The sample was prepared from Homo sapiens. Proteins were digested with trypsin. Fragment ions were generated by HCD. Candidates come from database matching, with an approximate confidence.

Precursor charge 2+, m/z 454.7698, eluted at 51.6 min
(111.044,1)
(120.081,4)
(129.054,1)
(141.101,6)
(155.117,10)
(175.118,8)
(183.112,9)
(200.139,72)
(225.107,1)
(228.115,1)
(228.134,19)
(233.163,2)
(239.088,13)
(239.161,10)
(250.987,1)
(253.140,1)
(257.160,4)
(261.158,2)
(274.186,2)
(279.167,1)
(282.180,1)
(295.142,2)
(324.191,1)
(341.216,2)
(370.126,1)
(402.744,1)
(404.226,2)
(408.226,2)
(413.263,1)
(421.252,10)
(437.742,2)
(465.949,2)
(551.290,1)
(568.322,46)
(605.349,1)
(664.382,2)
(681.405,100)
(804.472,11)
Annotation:
120.081: imm. F
175.118: y1
200.139: a2
228.134: b2
233.163: int IF-CO
257.160: y2-NH3
261.158: int IF
274.186: y2
295.142: int FF
324.191: b3-NH3
341.216: b3
404.226: y3-NH3
408.226: int IFF
421.252: y3
551.290: y4-NH3
568.322: y4
664.382: y5-NH3
681.405: y5
Top hit: NIIFFVR
Conf.: very high, 99%
Not ruled out: n/a
Modifications: none | Calculated monoisotopic mass: 907.5280 Da | Intensity explained: 78% | Backbone bonds with an ion: 5 of 6 | Protein match: Vacuolar protein sorting-associated protein 33A (VPS33A, Q96AX1) | Protein's organism: Homo sapiens | Measured neutral mass: 907.525 Da | Order taken from the database: N1-I2